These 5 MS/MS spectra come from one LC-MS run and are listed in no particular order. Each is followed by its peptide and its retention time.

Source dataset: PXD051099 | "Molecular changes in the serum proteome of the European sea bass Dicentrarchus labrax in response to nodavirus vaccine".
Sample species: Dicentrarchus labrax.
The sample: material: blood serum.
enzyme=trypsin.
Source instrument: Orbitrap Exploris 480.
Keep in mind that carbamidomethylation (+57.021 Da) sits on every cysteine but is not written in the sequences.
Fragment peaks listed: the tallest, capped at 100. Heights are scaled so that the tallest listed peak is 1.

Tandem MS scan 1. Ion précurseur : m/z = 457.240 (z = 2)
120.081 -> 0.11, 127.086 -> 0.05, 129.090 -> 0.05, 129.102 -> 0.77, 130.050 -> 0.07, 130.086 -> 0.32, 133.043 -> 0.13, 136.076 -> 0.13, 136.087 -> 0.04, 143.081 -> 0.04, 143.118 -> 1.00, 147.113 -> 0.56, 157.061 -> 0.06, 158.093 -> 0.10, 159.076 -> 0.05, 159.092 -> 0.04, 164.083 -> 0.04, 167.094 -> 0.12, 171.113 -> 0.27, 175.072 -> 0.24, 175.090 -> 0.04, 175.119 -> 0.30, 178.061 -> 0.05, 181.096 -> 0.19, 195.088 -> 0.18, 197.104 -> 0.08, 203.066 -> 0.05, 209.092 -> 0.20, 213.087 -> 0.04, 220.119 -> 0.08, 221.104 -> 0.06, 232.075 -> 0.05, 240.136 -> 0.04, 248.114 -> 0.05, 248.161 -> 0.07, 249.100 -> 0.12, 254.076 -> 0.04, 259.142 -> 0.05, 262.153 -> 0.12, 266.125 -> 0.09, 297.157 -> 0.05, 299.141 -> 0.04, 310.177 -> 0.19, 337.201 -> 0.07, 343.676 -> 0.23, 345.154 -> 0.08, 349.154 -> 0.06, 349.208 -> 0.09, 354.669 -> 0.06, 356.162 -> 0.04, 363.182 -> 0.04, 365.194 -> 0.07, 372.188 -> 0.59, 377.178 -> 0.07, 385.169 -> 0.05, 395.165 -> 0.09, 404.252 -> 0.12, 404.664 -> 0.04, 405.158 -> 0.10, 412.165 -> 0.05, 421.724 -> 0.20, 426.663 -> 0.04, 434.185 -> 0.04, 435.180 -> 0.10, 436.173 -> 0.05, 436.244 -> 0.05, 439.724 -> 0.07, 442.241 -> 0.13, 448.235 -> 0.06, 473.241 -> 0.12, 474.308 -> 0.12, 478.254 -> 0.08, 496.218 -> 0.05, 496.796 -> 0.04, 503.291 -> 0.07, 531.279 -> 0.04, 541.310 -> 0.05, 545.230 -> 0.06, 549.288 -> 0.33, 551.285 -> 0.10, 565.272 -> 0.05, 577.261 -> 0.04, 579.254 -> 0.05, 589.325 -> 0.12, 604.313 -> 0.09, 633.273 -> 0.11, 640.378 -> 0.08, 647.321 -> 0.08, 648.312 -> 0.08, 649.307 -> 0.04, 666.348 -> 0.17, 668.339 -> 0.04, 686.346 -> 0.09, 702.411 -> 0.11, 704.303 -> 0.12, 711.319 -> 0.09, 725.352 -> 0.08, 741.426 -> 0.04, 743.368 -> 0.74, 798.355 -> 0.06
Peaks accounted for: 147.113 -> y1 +K, 248.161 -> y2 +T, 349.208 -> y3 +T, 478.254 -> y4 +E, 549.288 -> y5 +A, 686.346 -> y6 +H, 343.676 -> y6++, 743.368 -> y7 +G, 372.188 -> y7++, 421.724 -> y8++ +V, 171.113 -> b2 +AV, 365.194 -> b4 +GH, 565.272 -> b6 +AE, 129.102 -> y1-H2O, 130.086 -> y1-NH3, 531.279 -> y5-H2O, 668.339 -> y6-H2O, 725.352 -> y7-H2O, 363.182 -> y7-H2O++, 648.312 -> b7-H2O, 143.118 -> a2, 337.201 -> a4, 448.235 -> precursor-H2O++, 167.094 -> internal-GH-CO, 195.088 -> internal-GH, 266.125 -> internal-GHA, 395.165 -> internal-GHAE
Matches:
1. AVGHAETTK (confidence 99%)
RT: 21.1 min

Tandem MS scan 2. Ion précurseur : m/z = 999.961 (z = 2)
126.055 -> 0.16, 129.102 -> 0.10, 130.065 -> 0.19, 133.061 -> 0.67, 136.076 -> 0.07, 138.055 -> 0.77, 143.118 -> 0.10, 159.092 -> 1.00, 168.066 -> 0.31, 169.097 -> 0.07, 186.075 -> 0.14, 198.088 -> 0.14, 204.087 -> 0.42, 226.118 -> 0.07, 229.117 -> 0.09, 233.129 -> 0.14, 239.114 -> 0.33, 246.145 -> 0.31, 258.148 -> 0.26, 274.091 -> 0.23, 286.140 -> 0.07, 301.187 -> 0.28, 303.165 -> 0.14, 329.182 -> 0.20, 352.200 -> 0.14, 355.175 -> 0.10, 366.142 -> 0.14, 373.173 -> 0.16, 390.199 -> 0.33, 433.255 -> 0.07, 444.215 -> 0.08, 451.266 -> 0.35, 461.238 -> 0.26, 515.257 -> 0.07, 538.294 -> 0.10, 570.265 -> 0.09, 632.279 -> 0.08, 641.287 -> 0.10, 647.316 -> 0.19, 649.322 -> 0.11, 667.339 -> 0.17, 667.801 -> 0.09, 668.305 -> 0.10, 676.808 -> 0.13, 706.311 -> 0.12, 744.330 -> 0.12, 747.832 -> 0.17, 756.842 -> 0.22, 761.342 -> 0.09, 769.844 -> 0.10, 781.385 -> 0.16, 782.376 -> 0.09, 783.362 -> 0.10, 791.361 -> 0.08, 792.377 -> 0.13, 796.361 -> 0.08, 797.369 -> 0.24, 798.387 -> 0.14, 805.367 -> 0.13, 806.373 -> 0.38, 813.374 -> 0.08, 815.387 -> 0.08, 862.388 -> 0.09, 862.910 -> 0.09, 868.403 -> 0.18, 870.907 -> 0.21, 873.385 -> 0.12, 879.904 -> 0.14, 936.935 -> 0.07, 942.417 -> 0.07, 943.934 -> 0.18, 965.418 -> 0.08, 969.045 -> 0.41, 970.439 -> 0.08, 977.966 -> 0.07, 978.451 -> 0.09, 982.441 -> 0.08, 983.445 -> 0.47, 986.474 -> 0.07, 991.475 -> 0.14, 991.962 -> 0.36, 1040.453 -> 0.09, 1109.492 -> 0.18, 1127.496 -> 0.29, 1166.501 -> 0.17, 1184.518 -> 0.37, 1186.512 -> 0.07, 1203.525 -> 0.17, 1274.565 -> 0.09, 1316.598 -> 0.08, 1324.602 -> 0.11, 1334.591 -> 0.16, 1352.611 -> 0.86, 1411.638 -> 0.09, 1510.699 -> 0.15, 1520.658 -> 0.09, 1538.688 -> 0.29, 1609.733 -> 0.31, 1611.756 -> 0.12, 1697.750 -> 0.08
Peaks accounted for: 133.061 -> y1 +N, 246.145 -> y2 +L, 303.165 -> y3 +G, 390.199 -> y4 +S, 461.238 -> y5 +A, 647.316 -> y6 +W, 239.114 -> b2 +HT, 352.200 -> b3 +I, 451.266 -> b4 +V, 538.294 -> b5 +S, 667.339 -> b6 +E, 781.385 -> b7 +N, 983.445 -> b9 +SD, 1040.453 -> b10 +G, 1127.496 -> b11 +S, 1184.518 -> b12 +G, 641.287 -> b13++ +P, 1352.611 -> b14 +A, 676.808 -> b14++, 1538.688 -> b15 +W, 769.844 -> b15++, 1609.733 -> b16 +A, 805.367 -> b16++, 229.117 -> y2-NH3, 286.140 -> y3-NH3, 373.173 -> y4-NH3, 444.215 -> y5-NH3, 798.387 -> y8-NH3, 433.255 -> b4-H2O, 1109.492 -> b11-H2O, 1166.501 -> b12-H2O, 632.279 -> b13-H2O++, 1334.591 -> b14-H2O, 667.801 -> b14-H2O++, 761.342 -> b15-NH3++, 796.361 -> b16-H2O++, 1510.699 -> a15, 169.097 -> internal-PA, 226.118 -> internal-GPA, 329.182 -> internal-ASGL, 355.175 -> internal-PAW, 570.265 -> internal-PAWASG, 159.092 -> Imm-W, 668.305 -> b14-H2O++ M+1
Matches:
1. HTIVSENSDGSGPAWASGLN (confidence 99%)
RT: 60.0 min

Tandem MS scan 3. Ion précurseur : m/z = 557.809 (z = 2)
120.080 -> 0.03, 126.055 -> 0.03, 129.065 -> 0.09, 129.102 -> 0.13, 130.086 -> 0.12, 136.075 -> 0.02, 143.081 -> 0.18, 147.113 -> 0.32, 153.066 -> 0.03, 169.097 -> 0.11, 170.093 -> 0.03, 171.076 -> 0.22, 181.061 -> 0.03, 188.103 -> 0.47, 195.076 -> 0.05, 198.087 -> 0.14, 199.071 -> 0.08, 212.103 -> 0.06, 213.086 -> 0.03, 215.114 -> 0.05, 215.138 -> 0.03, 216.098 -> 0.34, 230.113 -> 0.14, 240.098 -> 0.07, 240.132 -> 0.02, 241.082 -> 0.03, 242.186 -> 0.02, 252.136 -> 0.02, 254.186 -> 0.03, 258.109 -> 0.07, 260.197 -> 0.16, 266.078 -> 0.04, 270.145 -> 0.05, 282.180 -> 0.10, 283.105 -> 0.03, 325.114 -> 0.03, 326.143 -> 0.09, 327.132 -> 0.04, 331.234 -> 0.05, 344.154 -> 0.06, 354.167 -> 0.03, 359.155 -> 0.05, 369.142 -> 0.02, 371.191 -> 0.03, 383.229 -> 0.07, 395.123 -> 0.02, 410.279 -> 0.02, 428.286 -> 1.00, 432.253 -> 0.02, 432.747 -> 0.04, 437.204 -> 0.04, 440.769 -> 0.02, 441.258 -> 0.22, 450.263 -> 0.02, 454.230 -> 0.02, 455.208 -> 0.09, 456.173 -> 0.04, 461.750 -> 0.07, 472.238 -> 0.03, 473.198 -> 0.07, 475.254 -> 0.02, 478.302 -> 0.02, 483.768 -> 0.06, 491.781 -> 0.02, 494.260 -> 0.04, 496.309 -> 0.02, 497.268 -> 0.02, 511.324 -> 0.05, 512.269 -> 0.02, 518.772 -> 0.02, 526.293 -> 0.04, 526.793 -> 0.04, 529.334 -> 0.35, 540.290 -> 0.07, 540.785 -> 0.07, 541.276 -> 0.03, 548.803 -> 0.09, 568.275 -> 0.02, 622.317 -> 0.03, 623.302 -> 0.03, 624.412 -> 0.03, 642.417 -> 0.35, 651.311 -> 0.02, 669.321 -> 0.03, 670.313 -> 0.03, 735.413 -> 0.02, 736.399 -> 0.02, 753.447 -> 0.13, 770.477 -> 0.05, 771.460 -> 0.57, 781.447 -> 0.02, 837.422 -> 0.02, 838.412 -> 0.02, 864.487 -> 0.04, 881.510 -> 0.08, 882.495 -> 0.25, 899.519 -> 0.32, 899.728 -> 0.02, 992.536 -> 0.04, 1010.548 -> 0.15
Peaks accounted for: 147.113 -> y1 +K, 260.197 -> y2 +I, 331.234 -> y3 +A, 428.286 -> y4 +P, 529.334 -> y5 +T, 642.417 -> y6 +L, 771.460 -> y7 +Q[+0.9840], 899.519 -> y8 +Q, 450.263 -> y8++, 216.098 -> b2 +NT, 344.154 -> b3 +Q, 473.198 -> b4 +Q[+0.9840], 129.102 -> y1-H2O, 130.086 -> y1-NH3, 242.186 -> y2-H2O, 410.279 -> y4-H2O, 511.324 -> y5-H2O, 624.412 -> y6-H2O, 753.447 -> y7-H2O, 881.510 -> y8-H2O, 882.495 -> y8-NH3, 441.258 -> y8-H2O++, 491.781 -> y9-H2O++, 198.087 -> b2-H2O, 199.071 -> b2-NH3, 326.143 -> b3-H2O, 327.132 -> b3-NH3, 456.173 -> b4-NH3, 568.275 -> b5-H2O, 669.321 -> b6-H2O, 188.103 -> a2, 548.803 -> precursor-H2O++, 169.097 -> internal-PA, 212.103 -> internal-TQ-H2O, 215.138 -> internal-LT, 230.113 -> internal-TQ, 252.136 -> internal-TPA-H2O, 258.109 -> internal-QQ[+0.9840], 270.145 -> internal-TPA, 282.180 -> internal-PAI, 359.155 -> internal-TQQ[+0.9840], 371.191 -> internal-QQ[+0.9840]L, 383.229 -> internal-LTPA, 472.238 -> internal-TQQ[+0.9840]L
Matches:
1. NTQQ[+0.9840]LTPAIK (confidence 99%)
RT: 32.2 min

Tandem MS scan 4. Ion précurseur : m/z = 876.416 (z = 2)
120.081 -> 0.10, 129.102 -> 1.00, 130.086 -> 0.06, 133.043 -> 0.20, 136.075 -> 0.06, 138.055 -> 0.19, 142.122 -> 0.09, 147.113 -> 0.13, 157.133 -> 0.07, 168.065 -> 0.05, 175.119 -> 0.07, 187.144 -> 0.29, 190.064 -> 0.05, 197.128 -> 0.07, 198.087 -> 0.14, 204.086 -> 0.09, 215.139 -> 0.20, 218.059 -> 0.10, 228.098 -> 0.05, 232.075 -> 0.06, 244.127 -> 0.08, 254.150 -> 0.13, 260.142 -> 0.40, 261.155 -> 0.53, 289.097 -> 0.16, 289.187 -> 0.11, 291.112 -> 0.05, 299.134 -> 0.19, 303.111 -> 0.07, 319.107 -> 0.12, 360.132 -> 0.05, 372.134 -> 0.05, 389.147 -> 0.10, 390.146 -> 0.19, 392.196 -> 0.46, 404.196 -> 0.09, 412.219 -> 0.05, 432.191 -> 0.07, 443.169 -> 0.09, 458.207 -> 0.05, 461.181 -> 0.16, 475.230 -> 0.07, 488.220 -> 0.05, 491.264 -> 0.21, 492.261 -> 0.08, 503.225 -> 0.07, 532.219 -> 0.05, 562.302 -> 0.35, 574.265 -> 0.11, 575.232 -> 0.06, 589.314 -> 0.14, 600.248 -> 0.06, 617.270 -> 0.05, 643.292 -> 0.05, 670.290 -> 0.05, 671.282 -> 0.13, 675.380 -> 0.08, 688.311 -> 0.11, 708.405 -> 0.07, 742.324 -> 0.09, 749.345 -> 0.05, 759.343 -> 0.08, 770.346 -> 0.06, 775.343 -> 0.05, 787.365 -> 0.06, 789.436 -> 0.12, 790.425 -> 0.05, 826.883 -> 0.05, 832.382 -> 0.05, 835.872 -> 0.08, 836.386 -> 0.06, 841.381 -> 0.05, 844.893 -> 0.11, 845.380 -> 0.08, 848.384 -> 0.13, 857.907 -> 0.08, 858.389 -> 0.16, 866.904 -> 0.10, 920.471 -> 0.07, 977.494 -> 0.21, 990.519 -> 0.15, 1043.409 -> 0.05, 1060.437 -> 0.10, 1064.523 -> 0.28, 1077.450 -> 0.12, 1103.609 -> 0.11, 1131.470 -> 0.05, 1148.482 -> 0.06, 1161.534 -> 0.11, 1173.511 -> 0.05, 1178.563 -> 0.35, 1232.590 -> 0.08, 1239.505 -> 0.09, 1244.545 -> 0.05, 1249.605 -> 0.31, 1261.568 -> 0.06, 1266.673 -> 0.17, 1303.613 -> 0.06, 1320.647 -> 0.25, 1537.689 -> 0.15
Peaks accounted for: 261.155 -> y2 +KN, 392.196 -> y3 +M, 491.264 -> y4 +V, 562.302 -> y5 +A, 675.380 -> y6 +I, 789.436 -> y7 +N, 920.471 -> y8 +M, 977.494 -> y9 +G, 1064.523 -> y10 +S, 1178.563 -> y11 +N, 1249.605 -> y12 +A, 1320.647 -> y13 +A, 1537.689 -> y15 +GC, 215.139 -> b2 +IT, 432.191 -> b4 +GC, 503.225 -> b5 +A, 574.265 -> b6 +A, 688.311 -> b7 +N, 775.343 -> b8 +S, 1077.450 -> b11 +GMN, 1261.568 -> b13 +IA, 244.127 -> y2-NH3, 1161.534 -> y11-NH3, 1232.590 -> y12-NH3, 1303.613 -> y13-NH3, 197.128 -> b2-H2O, 254.150 -> b3-H2O, 670.290 -> b7-H2O, 671.282 -> b7-NH3, 1173.511 -> b12-NH3, 1244.545 -> b13-NH3, 187.144 -> a2, 404.196 -> a4, 475.230 -> a5, 190.064 -> internal-GC-CO, 218.059 -> internal-GC, 232.075 -> internal-CA, 260.142 -> internal-MK, 289.097 -> internal-GCA, 303.111 -> internal-CAA, 319.107 -> internal-TGC, 360.132 -> internal-GCAA, 390.146 -> internal-TGCA, 133.043 -> Imm-C(cam)
Matches:
1. ITGCAANSGMNIAVMKN (confidence 99%)
RT: 49.0 min

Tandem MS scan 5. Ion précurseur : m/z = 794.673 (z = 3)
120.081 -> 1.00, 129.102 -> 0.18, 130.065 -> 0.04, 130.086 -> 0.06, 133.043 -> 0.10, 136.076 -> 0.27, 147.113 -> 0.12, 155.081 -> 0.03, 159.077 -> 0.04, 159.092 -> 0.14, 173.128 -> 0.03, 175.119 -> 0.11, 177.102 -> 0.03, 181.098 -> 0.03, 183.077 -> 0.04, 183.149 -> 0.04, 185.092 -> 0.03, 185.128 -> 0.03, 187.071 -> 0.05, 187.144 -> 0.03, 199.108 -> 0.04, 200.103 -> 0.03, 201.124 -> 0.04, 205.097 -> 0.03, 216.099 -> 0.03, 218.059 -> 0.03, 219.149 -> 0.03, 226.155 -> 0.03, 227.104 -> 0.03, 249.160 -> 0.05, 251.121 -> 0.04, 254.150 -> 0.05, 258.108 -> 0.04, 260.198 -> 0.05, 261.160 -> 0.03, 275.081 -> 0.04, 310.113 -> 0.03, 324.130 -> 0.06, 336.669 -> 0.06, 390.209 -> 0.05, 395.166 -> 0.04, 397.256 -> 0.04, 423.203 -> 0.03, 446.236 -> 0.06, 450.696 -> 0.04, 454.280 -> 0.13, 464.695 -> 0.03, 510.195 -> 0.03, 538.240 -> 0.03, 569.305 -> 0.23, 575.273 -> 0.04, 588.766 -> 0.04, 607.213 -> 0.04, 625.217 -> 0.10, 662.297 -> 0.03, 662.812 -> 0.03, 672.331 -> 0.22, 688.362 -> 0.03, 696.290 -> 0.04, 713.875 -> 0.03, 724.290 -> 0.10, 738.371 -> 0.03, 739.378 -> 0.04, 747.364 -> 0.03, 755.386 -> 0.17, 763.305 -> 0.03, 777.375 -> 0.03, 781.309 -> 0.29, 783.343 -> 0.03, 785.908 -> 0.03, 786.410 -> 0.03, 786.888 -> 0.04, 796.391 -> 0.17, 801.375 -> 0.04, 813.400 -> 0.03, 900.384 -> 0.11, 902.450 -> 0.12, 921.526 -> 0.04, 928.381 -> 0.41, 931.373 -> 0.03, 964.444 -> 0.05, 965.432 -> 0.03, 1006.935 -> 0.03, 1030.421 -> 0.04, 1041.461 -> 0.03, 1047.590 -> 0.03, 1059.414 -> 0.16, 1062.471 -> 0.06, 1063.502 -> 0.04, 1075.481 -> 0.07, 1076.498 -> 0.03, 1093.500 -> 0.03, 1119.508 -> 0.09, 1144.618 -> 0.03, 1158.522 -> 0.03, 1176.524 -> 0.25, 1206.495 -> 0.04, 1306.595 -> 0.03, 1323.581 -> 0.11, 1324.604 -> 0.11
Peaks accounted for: 147.113 -> y1 +K, 260.198 -> y2 +I, 397.256 -> y3 +H, 454.280 -> y4 +G, 569.305 -> y5 +N[+0.9840], 755.386 -> y6 +W, 902.450 -> y7 +F, 1062.471 -> y8 +C, 1119.508 -> y9 +G, 1176.524 -> y10 +G, 588.766 -> y10++, 1323.581 -> y11 +F, 662.297 -> y11++, 187.071 -> b2 +AD, 324.130 -> b3 +H, 395.166 -> b4 +A, 510.195 -> b5 +D, 625.217 -> b6 +D, 724.290 -> b7 +V, 781.309 -> b8 +G, 928.381 -> b9 +F, 464.695 -> b9++, 1059.414 -> b10 +M, 1206.495 -> b11 +F, 129.102 -> y1-H2O, 130.086 -> y1-NH3, 607.213 -> b6-H2O, 763.305 -> b8-H2O, 159.077 -> a2, 696.290 -> a7, 900.384 -> a9, 177.102 -> internal-GF-CO, 205.097 -> internal-GF, 218.059 -> internal-GC, 275.081 -> internal-GGC, 310.113 -> internal-N[+0.9840]GH, 120.081 -> Imm-F, 133.043 -> Imm-C(cam), 159.092 -> Imm-W
Matches:
1. ADHADDVGFMFGGCFWN[+0.9840]GHIK (confidence 99%)
RT: 83.1 min